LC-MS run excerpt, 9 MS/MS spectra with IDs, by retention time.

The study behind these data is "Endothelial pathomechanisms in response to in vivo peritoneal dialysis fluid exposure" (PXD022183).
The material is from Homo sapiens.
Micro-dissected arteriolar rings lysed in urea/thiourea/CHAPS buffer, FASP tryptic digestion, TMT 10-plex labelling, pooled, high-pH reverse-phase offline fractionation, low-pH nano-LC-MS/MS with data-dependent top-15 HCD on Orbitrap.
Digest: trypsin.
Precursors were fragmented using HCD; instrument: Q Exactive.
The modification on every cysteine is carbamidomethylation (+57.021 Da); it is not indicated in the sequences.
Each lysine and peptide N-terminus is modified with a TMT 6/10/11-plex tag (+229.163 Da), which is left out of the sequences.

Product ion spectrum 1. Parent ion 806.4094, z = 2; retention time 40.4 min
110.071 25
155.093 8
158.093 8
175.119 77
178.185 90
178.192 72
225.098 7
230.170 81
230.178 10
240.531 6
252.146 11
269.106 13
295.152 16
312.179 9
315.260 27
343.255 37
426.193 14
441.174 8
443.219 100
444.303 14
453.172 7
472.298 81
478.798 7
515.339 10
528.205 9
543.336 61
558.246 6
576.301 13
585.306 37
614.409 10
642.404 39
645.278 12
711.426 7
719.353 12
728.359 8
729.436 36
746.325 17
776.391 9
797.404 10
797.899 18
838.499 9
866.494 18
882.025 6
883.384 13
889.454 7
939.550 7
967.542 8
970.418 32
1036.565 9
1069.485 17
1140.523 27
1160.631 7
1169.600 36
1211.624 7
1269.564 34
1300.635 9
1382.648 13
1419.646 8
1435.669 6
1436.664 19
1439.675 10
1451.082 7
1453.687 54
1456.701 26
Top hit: LEAVSHTSDMHR, probability 99%
Elemental formula: C64[13C]4H111N20[15N]O22S
Matched intensity: 71%
Bonds covered: 11 of 11
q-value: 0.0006
Species: Homo sapiens
Neutral mass: 1610.804 Da
Fragment assignments: 110.071 is imm H, 158.093 is y1-NH3, 175.119 is y1, 225.098 is internal SH, 230.170 is tag ion, 269.106 is internal MH, 295.152 is y2-NH3, 312.179 is y2, 315.260 is a1, 343.255 is b1, 426.193 is y3-NH3, 441.174 is internal HTSD, 443.219 is y3, 444.303 is a2, 472.298 is b2, 515.339 is a3, 543.336 is b3, 558.246 is y4, 576.301 is b9-H2O^2, 585.306 is b9^2, 614.409 is a4, 642.404 is b4, 645.278 is y5, 711.426 is b5-H2O, 719.353 is b11^2, 729.436 is b5, 746.325 is y6, 797.404 is p-H2O^2, 797.899 is p-NH3^2, 838.499 is a6, 866.494 is b6, 883.384 is y7, 939.550 is a7, 967.542 is b7, 970.418 is y8, 1036.565 is b8-H2O, 1069.485 is y9, 1140.523 is y10, 1169.600 is b9, 1269.564 is y11, 1300.635 is b10

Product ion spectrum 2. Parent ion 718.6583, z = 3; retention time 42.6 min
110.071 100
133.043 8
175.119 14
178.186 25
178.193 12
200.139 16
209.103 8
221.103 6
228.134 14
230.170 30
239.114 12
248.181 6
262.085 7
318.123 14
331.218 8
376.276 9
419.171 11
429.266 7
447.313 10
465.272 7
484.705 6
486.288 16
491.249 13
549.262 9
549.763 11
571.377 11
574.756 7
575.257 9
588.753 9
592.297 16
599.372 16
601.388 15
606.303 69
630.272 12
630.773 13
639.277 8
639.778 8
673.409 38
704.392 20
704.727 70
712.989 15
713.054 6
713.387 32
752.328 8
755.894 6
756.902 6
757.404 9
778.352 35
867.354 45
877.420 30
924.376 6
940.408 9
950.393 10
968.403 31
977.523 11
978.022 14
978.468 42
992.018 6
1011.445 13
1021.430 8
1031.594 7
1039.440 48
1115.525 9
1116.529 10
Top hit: TCTCDTAHTVGDGLTCR, probability 99%
Elemental formula: C81[13C]4H141N26[15N]O32S3
Matched intensity: 63%
Bonds covered: 12 of 16
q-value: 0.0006
Species: Homo sapiens
Neutral mass: 2152.953 Da
Fragment assignments: 110.071 is imm H, 133.043 is imm C(cam), 175.119 is y1, 209.103 is internal AH, 221.103 is internal HT-H2O, 230.170 is tag ion, 239.114 is internal HT, 262.085 is internal CT, 318.123 is y2-NH3, 331.218 is b1, 419.171 is y3-NH3, 491.249 is b2, 549.262 is y10-H2O^2, 549.763 is y10-H2O^2 13C, 588.753 is b8^2, 592.297 is b3, 606.303 is y5, 630.272 is b9-H2O^2, 630.773 is b9-H2O^2 13C, 639.277 is b9^2, 639.778 is b9^2 13C, 712.989 is p-NH3^3, 752.328 is b4, 778.352 is y7, 867.354 is b5, 877.420 is y8, 940.408 is a6, 950.393 is b6-H2O, 968.403 is b6, 978.468 is y9, 1011.445 is a7, 1021.430 is b7-H2O, 1039.440 is b7, 1115.525 is y10, 1116.529 is y10 13C

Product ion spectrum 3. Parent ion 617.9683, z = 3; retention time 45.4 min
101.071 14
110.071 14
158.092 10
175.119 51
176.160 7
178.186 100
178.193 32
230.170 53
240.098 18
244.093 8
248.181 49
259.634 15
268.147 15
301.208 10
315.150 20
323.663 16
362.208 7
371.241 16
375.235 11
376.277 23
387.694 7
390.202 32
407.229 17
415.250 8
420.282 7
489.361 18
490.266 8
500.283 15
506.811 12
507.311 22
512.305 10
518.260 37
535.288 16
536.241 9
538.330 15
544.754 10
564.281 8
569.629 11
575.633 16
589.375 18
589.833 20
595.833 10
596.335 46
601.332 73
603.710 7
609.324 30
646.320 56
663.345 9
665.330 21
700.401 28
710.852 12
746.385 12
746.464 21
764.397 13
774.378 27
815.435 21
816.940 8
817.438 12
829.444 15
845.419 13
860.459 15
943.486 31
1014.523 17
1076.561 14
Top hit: CQQQANEVTEIM[+15.9949]R, probability 99%
Elemental formula: C71[13C]4H127N22[15N]O27S2
Matched intensity: 42%
Bonds covered: 9 of 12
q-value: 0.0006
Species: Homo sapiens
Neutral mass: 1850.883 Da
Fragment assignments: 101.071 is imm Q, 158.092 is y1-NH3, 175.119 is y1, 230.170 is tag ion, 362.208 is a1, 371.241 is y3-CH4SO, 390.202 is b1, 490.266 is a2, 500.283 is y4-CH4SO, 518.260 is b2, 564.281 is y4, 601.332 is y5-CH4SO, 646.320 is b3, 665.330 is y5, 700.401 is y6-CH4SO, 746.385 is y6-H2O, 764.397 is y6, 774.378 is b4, 829.444 is y7-CH4SO, 845.419 is b5, 943.486 is y8-CH4SO, 1014.523 is y9-CH4SO

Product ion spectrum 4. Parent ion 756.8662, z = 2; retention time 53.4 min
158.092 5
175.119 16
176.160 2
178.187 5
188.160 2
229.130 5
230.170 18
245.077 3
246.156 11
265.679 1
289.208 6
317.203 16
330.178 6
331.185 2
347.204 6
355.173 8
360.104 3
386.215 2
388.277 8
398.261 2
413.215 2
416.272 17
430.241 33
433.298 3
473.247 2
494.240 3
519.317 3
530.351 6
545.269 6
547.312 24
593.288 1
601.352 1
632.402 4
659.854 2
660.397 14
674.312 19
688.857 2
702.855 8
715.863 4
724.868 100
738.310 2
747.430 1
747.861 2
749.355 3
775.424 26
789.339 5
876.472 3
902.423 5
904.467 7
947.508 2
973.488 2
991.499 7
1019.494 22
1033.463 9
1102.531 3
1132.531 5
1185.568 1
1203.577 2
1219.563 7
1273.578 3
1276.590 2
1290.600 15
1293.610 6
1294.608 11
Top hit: SVMIDEDM[+15.9949]TAR, probability 99%
Elemental formula: C58[13C]4H106N15[15N]O23S2
Matched intensity: 79%
Bonds covered: 10 of 10
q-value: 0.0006
Species: Homo sapiens
Neutral mass: 1511.718 Da
Fragment assignments: 158.092 is y1-NH3, 175.119 is y1, 229.130 is y2-NH3, 230.170 is tag ion, 246.156 is y2, 289.208 is a1, 317.203 is b1, 330.178 is y3-NH3, 347.204 is y3, 360.104 is internal DED, 388.277 is a2, 398.261 is b2-H2O, 416.272 is b2, 430.241 is y4-CH4SO, 494.240 is y4, 519.317 is a3, 545.269 is y5-CH4SO, 547.312 is b3, 632.402 is a4, 660.397 is b4, 674.312 is y6-CH4SO, 724.868 is p-CH4SO^2, 738.310 is y6, 747.430 is a5, 747.861 is p-H2O^2, 775.424 is b5, 789.339 is y7-CH4SO, 876.472 is a6, 902.423 is y8-CH4SO, 904.467 is b6, 991.499 is a7, 1019.494 is b7, 1033.463 is y9-CH4SO, 1102.531 is b8-CH4SO, 1132.531 is y10-CH4SO, 1203.577 is b9-CH4SO

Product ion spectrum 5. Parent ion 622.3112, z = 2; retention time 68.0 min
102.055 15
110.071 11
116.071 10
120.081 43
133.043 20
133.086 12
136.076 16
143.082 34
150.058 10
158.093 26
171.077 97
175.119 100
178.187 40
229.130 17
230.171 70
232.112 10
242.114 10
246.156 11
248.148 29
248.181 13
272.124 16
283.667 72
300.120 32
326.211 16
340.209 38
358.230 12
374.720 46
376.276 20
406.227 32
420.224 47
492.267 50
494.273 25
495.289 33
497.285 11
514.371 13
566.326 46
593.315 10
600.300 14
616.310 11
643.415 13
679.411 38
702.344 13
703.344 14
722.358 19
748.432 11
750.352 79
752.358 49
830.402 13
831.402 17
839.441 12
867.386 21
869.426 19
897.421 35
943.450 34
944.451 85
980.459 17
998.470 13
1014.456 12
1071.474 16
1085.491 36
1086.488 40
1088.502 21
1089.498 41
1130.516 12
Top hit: FDEEFTAR, probability 99%
Elemental formula: C53[13C]4H83N12[15N]O18
Matched intensity: 34%
Bonds covered: 6 of 7
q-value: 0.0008
Species: Homo sapiens
Neutral mass: 1242.608 Da
Fragment assignments: 102.055 is imm E, 120.081 is imm F, 158.093 is y1-NH3, 175.119 is y1, 229.130 is y2-NH3, 230.171 is tag ion, 246.156 is y2, 492.267 is b2, 494.273 is y4, 593.315 is a3, 722.358 is a4, 750.352 is b4, 752.358 is y6, 867.386 is y7, 869.426 is a5, 897.421 is b5, 980.459 is b6-H2O, 998.470 is b6

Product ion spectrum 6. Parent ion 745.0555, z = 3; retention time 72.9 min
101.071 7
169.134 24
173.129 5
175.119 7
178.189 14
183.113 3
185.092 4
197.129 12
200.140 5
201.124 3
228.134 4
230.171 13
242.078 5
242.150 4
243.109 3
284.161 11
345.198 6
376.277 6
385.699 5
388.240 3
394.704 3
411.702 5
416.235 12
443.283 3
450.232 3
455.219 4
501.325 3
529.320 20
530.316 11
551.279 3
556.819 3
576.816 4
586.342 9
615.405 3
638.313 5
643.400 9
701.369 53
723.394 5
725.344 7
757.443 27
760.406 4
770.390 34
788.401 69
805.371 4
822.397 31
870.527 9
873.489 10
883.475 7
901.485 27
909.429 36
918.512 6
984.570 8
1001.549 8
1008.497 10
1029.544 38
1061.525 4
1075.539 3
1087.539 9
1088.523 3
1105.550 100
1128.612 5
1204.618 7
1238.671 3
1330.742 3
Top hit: DALGDSLQVPVSPSSTTSSR, probability 99%
Elemental formula: C90[13C]4H158N25[15N]O36
Matched intensity: 82%
Bonds covered: 17 of 19
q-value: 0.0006
Species: Homo sapiens
Neutral mass: 2232.145 Da
Fragment assignments: 101.071 is imm Q, 169.134 is internal VP-CO, 173.129 is internal SL-CO, 175.119 is y1, 183.113 is internal SL-H2O, 185.092 is internal SP, 197.129 is internal VP, 200.140 is internal QV-CO, 201.124 is internal SL, 228.134 is internal QV, 230.171 is tag ion, 242.150 is internal LQ, 284.161 is internal PVS, 345.198 is b1, 388.240 is a2, 411.702 is y8^2, 416.235 is b2, 450.232 is y4, 455.219 is y9^2, 501.325 is a3, 529.320 is b3, 551.279 is y5, 586.342 is b4, 638.313 is y6, 701.369 is b5, 725.344 is y7, 760.406 is a6, 770.390 is b6-H2O, 788.401 is b6, 805.371 is y8-NH3, 822.397 is y8, 873.489 is a7, 883.475 is b7-H2O, 901.485 is b7, 909.429 is y9, 1001.549 is a8, 1008.497 is y10, 1029.544 is b8, 1087.539 is y11-H2O, 1088.523 is y11-NH3, 1105.550 is y11, 1128.612 is b9, 1204.618 is y12

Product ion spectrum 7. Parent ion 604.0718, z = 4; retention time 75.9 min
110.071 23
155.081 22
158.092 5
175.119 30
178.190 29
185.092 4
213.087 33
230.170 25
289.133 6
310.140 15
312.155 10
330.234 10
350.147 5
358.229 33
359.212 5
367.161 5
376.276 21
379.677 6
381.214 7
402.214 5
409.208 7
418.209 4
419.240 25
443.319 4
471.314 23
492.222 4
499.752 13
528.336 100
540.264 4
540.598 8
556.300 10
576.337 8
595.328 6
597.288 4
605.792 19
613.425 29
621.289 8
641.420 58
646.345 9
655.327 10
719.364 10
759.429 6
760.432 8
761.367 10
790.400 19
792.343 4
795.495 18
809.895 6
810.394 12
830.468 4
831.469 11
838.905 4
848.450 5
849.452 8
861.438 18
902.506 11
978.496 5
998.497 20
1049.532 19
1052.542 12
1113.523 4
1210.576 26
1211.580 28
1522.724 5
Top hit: QLGLPGPPDVPDHAAYHPFR, probability 99%
Elemental formula: C109[13C]4H166N29[15N]O29
Matched intensity: 76%
Bonds covered: 16 of 19
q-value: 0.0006
Species: Homo sapiens
Neutral mass: 2412.258 Da
Fragment assignments: 110.071 is imm H, 155.081 is internal PG, 158.092 is y1-NH3, 175.119 is y1, 185.092 is internal PD-CO, 213.087 is internal PD, 230.170 is tag ion, 310.140 is internal PPD, 312.155 is internal PDV, 330.234 is a1, 350.147 is internal PDH, 358.229 is b1, 367.161 is internal GPPD, 402.214 is y3-NH3, 409.208 is internal PPDV, 419.240 is y3, 443.319 is a2, 471.314 is b2, 492.222 is internal PDHAA, 499.752 is y8^2, 528.336 is b3, 540.264 is y14^3, 540.598 is y14^3 13C, 556.300 is y4, 605.792 is y10^2, 613.425 is a4, 621.289 is internal PPDVPD, 641.420 is b4, 655.327 is y11^2, 719.364 is y5, 761.367 is y13^2, 790.400 is y6, 795.495 is b6, 809.895 is y14^2, 861.438 is y7, 998.497 is y8, 1113.523 is y9, 1210.576 is y10, 1211.580 is y10 13C

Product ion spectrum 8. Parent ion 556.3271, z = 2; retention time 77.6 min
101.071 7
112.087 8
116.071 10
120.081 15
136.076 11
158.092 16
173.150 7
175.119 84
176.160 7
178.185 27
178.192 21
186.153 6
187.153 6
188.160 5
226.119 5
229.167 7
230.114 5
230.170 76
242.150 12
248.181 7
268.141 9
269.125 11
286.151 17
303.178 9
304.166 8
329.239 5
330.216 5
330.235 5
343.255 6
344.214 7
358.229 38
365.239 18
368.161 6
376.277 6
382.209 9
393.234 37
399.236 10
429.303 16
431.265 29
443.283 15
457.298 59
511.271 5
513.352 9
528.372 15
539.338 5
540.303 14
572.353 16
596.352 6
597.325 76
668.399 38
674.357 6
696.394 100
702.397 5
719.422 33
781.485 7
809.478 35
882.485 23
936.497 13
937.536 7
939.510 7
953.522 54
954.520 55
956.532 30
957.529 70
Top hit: YFGVLQR, probability 99%
Elemental formula: C50[13C]4H83N12[15N]O12
Matched intensity: 50%
Bonds covered: 6 of 6
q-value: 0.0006
Species: Homo sapiens
Neutral mass: 1110.640 Da
Fragment assignments: 101.071 is imm Q, 112.087 is imm R-NH3, 120.081 is imm F, 136.076 is imm Y, 158.092 is y1-NH3, 175.119 is y1, 230.170 is tag ion, 286.151 is y2-NH3, 303.178 is y2, 304.166 is internal FGV, 365.239 is a1, 393.234 is b1, 399.236 is y3-NH3, 540.303 is b2, 572.353 is y5, 597.325 is b3, 668.399 is a4, 696.394 is b4, 702.397 is y6-NH3, 719.422 is y6, 781.485 is a5, 809.478 is b5, 937.536 is b6

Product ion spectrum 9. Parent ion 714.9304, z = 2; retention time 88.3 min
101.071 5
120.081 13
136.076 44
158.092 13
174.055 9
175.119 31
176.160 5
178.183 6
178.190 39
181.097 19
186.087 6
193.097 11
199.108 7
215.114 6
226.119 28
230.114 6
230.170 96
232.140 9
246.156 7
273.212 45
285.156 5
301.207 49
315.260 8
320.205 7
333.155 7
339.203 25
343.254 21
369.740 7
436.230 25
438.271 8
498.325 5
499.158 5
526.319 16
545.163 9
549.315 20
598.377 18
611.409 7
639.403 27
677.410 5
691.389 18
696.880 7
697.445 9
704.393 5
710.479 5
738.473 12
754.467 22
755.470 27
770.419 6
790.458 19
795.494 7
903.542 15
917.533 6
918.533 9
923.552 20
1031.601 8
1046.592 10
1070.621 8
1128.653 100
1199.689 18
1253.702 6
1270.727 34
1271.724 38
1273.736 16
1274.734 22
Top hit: APQLVGQFIAR, probability 99%
Elemental formula: C63[13C]4H110N17[15N]O16
Matched intensity: 51%
Bonds covered: 10 of 10
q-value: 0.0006
Species: Homo sapiens
Neutral mass: 1427.846 Da
Fragment assignments: 101.071 is imm Q, 120.081 is imm F, 158.092 is y1-NH3, 175.119 is y1, 230.170 is tag ion, 246.156 is y2, 273.212 is a1, 285.156 is internal VGQ, 301.207 is b1, 333.155 is internal GQF, 339.203 is internal PQL, 438.271 is internal PQLV, 498.325 is a3, 526.319 is b3, 611.409 is a4, 639.403 is b4, 691.389 is y6, 710.479 is a5, 738.473 is b5, 790.458 is y7, 795.494 is b6, 903.542 is y8, 923.552 is b7, 1031.601 is y9, 1070.621 is b8, 1128.653 is y10